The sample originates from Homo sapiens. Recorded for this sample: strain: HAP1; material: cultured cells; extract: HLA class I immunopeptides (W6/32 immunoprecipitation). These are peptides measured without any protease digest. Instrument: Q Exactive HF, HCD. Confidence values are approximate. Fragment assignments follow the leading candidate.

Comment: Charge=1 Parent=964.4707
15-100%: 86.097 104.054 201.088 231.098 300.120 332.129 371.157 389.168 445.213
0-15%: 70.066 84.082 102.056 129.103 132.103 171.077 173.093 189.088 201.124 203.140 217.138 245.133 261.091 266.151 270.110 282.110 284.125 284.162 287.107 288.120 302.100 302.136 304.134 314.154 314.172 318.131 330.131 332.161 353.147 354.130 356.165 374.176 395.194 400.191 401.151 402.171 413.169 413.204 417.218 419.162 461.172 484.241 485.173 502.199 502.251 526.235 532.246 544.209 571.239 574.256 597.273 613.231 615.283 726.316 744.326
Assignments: 132.103 is y1 | 203.140 is y2 | 201.088 is b2 | 332.129 is b3 | 445.213 is b4 | 532.246 is b5 | 314.172 is y3-H2O | 502.251 is y5-H2O | 615.283 is b6-H2O | 744.326 is b7-H2O | 173.093 is a2 | 304.134 is a3 | 417.218 is a4 | 171.077 is internal ST-H2O | 189.088 is internal ST | 201.124 is internal LS | 217.138 is internal ML-CO | 231.098 is internal TE | 245.133 is internal ML | 261.091 is internal EM | 284.125 is internal TEA-H2O | 300.120 is internal STE-H2O | 302.136 is internal TEA | 318.131 is internal STE | 356.165 is internal EML-H2O | 374.176 is internal EML | 389.168 is internal STEA | 86.097 is imm L/I | 102.056 is imm E | 104.054 is imm M
Possible peptides:
1. AEMLSTEAL, probability 99%
Molecular formula: C40H69N9O16S | Precursor error: +5.3 ppm | Cleavages seen: 6 of 8 | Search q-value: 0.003 | Protein match: RNA polymerase II-associated protein 1 (RPAP1, Q9BWH6) | Residues: 667-675 | Taxon: Homo sapiens | Observed mass: 963.463 Da | Order not fixed by the main ion series: A1-E2, T6-E7